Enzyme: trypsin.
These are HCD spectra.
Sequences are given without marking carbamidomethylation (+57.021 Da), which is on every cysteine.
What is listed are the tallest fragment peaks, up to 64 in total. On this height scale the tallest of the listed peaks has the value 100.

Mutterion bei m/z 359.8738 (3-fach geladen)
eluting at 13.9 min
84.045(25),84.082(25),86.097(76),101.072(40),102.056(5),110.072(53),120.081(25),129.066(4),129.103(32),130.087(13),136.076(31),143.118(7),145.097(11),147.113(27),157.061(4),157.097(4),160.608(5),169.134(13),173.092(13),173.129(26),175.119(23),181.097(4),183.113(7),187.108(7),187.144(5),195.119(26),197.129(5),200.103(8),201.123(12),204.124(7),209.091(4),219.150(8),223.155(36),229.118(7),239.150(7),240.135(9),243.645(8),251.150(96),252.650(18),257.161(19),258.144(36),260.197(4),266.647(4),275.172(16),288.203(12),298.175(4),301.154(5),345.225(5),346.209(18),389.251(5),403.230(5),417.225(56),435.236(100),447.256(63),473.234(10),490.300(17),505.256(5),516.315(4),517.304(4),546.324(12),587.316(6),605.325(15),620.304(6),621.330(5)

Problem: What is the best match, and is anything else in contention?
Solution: HLPSPVTAQK
Reliability: firm
Other possibilities: n/a

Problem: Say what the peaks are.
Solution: 147.113 -> y1; 275.172 -> y2; 346.209 -> y3; 447.256 -> y4; 546.324 -> y5; 251.150 -> b2; 435.236 -> b4; 266.647 -> b5++; 129.103 -> y1-H2O; 130.087 -> y1-NH3; 257.161 -> y2-H2O; 258.144 -> y2-NH3; 417.225 -> b4-H2O; 223.155 -> a2; 145.097 -> TA-CO internal; 169.134 -> PV-CO internal; 173.092 -> TA internal; 173.129 -> VT-CO internal; 183.113 -> VT-H2O internal; 197.129 -> PV internal; 200.103 -> AQ internal; 201.123 -> VT internal; 298.175 -> LPS internal; 301.154 -> TAQ internal; 84.045 -> Imm-Q-NH3; 84.082 -> Imm-K-NH3; 86.097 -> Imm-L/I; 101.072 -> Imm-Q; 110.072 -> Imm-H

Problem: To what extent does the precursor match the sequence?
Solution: The m/z calculates to 359.8732, so the error is +1.6 ppm.

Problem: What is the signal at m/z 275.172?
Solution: m/z 275.172 corresponds to y2, i.e. the last 2 residues (QK), charge 1+.

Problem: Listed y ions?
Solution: y1, y2, y3, y4 and y5.